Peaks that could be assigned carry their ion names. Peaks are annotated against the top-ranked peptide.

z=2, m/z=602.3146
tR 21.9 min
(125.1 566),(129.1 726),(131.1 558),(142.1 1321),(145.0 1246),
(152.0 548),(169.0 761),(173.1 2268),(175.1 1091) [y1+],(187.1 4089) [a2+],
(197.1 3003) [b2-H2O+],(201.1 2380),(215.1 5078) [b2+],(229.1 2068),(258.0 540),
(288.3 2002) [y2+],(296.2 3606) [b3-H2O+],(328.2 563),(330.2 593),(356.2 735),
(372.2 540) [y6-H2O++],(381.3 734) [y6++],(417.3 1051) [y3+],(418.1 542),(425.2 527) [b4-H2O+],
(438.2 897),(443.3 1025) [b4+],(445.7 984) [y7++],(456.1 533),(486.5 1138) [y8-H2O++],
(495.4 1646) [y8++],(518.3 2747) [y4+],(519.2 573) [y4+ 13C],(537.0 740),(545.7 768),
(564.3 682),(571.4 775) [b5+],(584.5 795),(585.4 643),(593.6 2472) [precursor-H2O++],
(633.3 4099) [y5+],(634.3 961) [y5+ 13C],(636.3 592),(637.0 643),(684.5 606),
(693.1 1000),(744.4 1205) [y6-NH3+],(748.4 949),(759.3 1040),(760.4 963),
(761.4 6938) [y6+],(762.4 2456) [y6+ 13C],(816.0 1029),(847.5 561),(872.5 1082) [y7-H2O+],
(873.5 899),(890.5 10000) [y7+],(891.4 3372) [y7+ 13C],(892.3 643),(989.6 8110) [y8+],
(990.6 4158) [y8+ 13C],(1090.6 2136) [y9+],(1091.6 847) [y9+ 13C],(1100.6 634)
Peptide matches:
* LTVEQDTELR | almost certain
Monoisotopic mass: 1202.6143 Da; Mass error: +0.3 ppm; Intensity explained: 72%; Bond coverage: 9 of 9; From protein: Large ribosomal subunit protein uL10 (rplJ, B8I5N0); Protein positions: 35-44; Taxon: Ruminiclostridium cellulolyticum; Peptide ends: one end was not made by the enzyme

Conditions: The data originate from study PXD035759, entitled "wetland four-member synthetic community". The sample: organism: Ruminiclostridium cellulolyticum + Desulfovibrio vulgaris + Methanospirillum hungatei + Methanosaeta concilii; strain: H10 + Hildenborough + JF-1 + GP6; material: cells (quad-culture cell pellet); medium: modified VM medium with 10 g/L cellulose. Digestion was done with trypsin. Fragmentation by HCD; spectra measured on LTQ Orbitrap Elite. The fragment scans are low resolution (about ±0.5 m/z).